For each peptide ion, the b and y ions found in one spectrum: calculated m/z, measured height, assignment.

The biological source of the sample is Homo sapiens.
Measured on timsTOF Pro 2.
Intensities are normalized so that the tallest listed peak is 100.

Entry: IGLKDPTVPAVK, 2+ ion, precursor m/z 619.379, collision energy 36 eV
- 414.271 / 100% <y4>
- 527.319 / 50% <b5>
- 711.440 / 59% <y7>
- 725.419 / 70% <b7>
- 824.488 / 73% <b8>
- 826.467 / 50% <y8>
- 954.562 / 32% <y9>
- 992.578 / 55% <b10>
- 1091.646 / 96% <b11>

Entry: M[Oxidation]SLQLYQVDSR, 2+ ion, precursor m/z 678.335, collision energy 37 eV
- 348.159 / 41% <b3>
- 377.178 / 41% <y3>
- 476.217 / 52% <b4>
- 476.246 / 100% <y4>
- 589.301 / 45% <b5>
- 604.305 / 38% <y5>
- 752.365 / 15% <b6>
- 767.368 / 46% <y6>
- 880.423 / 17% <b7>
- 880.452 / 21% <y7>
- 1008.511 / 23% <y8>
- 1121.595 / 22% <y9>
- 1208.627 / 22% <y10>

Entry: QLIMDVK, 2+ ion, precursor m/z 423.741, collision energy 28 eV
- 242.150 / 100% <b2>
- 246.181 / 76% <y2>
- 361.208 / 81% <y3>
- 486.274 / 28% <b4>
- 492.249 / 53% <y4>
- 605.333 / 57% <y5>
- 718.417 / 10% <y6>

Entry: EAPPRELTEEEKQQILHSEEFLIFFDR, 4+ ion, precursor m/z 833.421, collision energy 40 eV
- 437.214 / 11% <y3>
- 697.367 / 48% <y5>
- 776.893 / 100% <y12 2+>
- 957.519 / 76% <y7>
- 1152.553 / 48% <b10>
- 1215.604 / 39% <y9>
- 1261.114 / 74% <b21 2+>

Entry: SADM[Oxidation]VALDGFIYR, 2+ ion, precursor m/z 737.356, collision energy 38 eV
- 274.103 / 25% <b3>
- 421.139 / 37% <b4>
- 451.266 / 62% <y3>
- 520.207 / 36% <b5>
- 591.244 / 36% <b6>
- 655.356 / 47% <y5>
- 704.328 / 35% <b7>
- 770.383 / 53% <y6>
- 819.355 / 77% <b8>
- 883.467 / 100% <y7>
- 954.504 / 93% <y8>
- 1023.445 / 15% <b10>
- 1053.573 / 27% <y9>
- 1200.608 / 40% <y10>

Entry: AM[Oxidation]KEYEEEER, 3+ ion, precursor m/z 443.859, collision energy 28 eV
- 304.162 / 53% <y2>
- 433.204 / 50% <y3>
- 562.247 / 68% <y4>
- 639.281 / 100% <b5>
- 691.289 / 9% <y5>
- 854.353 / 38% <y6>

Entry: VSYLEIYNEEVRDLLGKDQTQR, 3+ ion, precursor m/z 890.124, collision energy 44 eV
- 463.255 / 9% <b4>
- 532.284 / 65% <y4>
- 592.298 / 71% <b5>
- 705.382 / 37% <b6>
- 714.900 / 47% <y12 2+>
- 775.406 / 47% <y6>
- 868.445 / 41% <b7>
- 900.964 / 96% <y15 2+>
- 982.488 / 99% <b8>
- 982.495 / 55% <y16 2+>
- 1039.037 / 63% <y17 2+>
- 1103.559 / 100% <y18 2+>
- 1160.101 / 65% <y19 2+>
- 1241.632 / 53% <y20 2+>
- 1285.148 / 53% <y21 2+>

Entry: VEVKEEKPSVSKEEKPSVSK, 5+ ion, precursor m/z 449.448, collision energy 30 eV
- 229.118 / 100% <b2>
- 387.721 / 63% <y7 2+>
- 420.245 / 51% <y4>
- 516.290 / 44% <y9 2+>
- 517.298 / 72% <y5>
- 559.806 / 35% <y10 2+>
- 585.324 / 42% <b5>
- 609.340 / 31% <y11 2+>
- 645.393 / 39% <y6>
- 652.856 / 42% <y12 2+>
- 701.383 / 47% <y13 2+>
- 765.430 / 55% <y14 2+>
- 774.436 / 37% <y7>
- 842.462 / 39% <b7>
- 903.478 / 37% <y8>
- 1026.547 / 46% <b9>
- 1031.573 / 36% <y9>
- 1118.605 / 33% <y10>

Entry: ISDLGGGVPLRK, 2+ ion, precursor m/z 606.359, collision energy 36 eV
- 316.150 / 51% <b3>
- 513.351 / 47% <y4>
- 669.441 / 6% <y6>
- 726.462 / 33% <y7>
- 783.484 / 100% <y8>
- 896.568 / 37% <y9>
- 1011.595 / 54% <y10>
- 1098.627 / 29% <y11>

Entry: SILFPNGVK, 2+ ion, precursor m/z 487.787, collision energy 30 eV
- 303.203 / 26% <y3>
- 314.207 / 47% <b3>
- 417.246 / 26% <y4>
- 514.298 / 100% <y5>
- 661.367 / 65% <y6>
- 774.451 / 87% <y7>
- 887.535 / 24% <y8>

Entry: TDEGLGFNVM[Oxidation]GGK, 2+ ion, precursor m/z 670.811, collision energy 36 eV
- 346.124 / 99% <b3>
- 403.146 / 100% <b4>
- 408.191 / 45% <y4>
- 516.230 / 86% <b5>
- 621.302 / 65% <y6>
- 720.320 / 27% <b7>
- 768.371 / 43% <y7>
- 825.392 / 93% <y8>
- 933.431 / 71% <b9>
- 938.476 / 23% <y9>
- 995.498 / 26% <y10>
- 1124.541 / 77% <y11>
- 1239.567 / 69% <y12>